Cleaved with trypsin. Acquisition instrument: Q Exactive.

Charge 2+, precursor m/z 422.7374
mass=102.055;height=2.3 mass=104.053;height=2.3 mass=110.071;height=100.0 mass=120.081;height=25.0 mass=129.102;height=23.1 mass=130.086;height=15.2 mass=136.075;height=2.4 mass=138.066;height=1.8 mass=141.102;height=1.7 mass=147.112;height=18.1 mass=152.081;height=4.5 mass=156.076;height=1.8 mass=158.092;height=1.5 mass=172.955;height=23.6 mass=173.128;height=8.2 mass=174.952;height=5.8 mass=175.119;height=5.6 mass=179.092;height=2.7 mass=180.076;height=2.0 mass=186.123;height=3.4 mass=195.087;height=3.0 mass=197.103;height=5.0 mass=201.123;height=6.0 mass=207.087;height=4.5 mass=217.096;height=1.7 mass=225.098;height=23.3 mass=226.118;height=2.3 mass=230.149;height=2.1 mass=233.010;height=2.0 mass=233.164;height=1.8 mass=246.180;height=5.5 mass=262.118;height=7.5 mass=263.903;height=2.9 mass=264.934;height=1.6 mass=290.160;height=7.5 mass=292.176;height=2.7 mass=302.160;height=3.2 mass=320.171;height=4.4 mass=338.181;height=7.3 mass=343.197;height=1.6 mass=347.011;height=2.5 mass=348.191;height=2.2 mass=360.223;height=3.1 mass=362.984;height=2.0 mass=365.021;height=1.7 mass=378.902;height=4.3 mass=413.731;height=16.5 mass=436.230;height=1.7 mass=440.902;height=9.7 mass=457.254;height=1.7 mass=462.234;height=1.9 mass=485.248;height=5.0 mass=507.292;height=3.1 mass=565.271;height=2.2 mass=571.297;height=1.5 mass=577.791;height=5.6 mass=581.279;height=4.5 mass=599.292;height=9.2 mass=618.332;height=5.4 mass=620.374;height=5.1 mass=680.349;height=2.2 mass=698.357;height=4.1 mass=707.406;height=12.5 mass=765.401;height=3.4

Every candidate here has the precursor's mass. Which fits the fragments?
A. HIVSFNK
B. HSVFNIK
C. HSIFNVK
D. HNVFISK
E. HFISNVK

Answer: C

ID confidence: 99%
Fragment ions: [(147.112, "y1"), (246.180, "y2"), (360.223, "y3"), (507.292, "y4"), (620.374, "y5"), (707.406, "y6"), (225.098, "b2"), (338.181, "b3"), (485.248, "b4"), (599.292, "b5"), (698.357, "b6"), (129.102, "y1-H2O"), (130.086, "y1-NH3"), (343.197, "y3-NH3"), (207.087, "b2-H2O"), (320.171, "b3-H2O"), (581.279, "b5-H2O"), (680.349, "b6-H2O"), (197.103, "a2"), (457.254, "a4"), (571.297, "a5"), (413.731, "precursor-H2O 2+"), (173.128, "internal SI-CO"), (201.123, "internal SI"), (262.118, "internal FN"), (348.191, "internal SIF"), (462.234, "internal SIFN"), (110.071, "imm(H)"), (120.081, "imm(F)")]